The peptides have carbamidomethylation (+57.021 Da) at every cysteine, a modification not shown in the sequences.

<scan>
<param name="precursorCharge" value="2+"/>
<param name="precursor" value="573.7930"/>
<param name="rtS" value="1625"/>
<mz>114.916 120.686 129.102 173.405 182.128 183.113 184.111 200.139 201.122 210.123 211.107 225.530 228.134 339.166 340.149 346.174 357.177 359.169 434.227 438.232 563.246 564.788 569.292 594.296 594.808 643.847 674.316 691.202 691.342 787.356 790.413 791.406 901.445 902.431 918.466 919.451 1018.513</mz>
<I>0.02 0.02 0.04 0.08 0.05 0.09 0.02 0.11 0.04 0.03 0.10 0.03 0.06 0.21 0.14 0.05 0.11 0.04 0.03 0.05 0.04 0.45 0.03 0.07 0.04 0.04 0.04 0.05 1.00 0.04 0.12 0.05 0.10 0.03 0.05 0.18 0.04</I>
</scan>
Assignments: y5 (594.30); y6 +P (691.34); y6^2 (346.17); y7 +V (790.41); y8 +Q[+0.9840] (919.45); y9 +V (1018.51); b2 +QV (228.13); b3 +Q[+0.9840] (357.18); y1-H2O (129.10); y6-NH3 (674.32); y8-H2O (901.45); y8-NH3 (902.43); b2-H2O (210.12); b2-NH3 (211.11); b3-H2O (339.17); b3-NH3 (340.15); b4-H2O (438.23); a2 (200.14); parent-H2O^2 (564.79); internal-PFN (359.17)
Putative peptide: QVQ[+0.9840]VPFNEGK, probability 99%
Modifications: deamidation on Q3 | Chemical formula: C51H79N13O17 | Theoretical neutral mass: 1145.5717 Da | Precursor mass error: -0.2 ppm | Share of listed intensity explained: 80% | Bonds covered: 5 of 9 | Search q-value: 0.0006 | Source protein: PDZ domain (Also known as DHR or GLGF) (FEAC_18940, A0A0D8FT06) | Residues: 223-232 | Organism: Ferrimicrobium acidiphilum | Measured neutral mass: 1145.571 Da | Residues whose order the peaks leave open: F6-K10

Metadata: The analysed material came from Ferrimicrobium acidiphilum DSM 19497. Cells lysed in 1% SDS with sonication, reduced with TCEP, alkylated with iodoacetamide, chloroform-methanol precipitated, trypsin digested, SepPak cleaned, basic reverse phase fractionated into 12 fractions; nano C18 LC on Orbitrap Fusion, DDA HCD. Recorded for this sample: strain: DSM 19497; material: cells. The proteins were cleaved with trypsin. Fragment spectra were generated by HCD and measured on Orbitrap Fusion.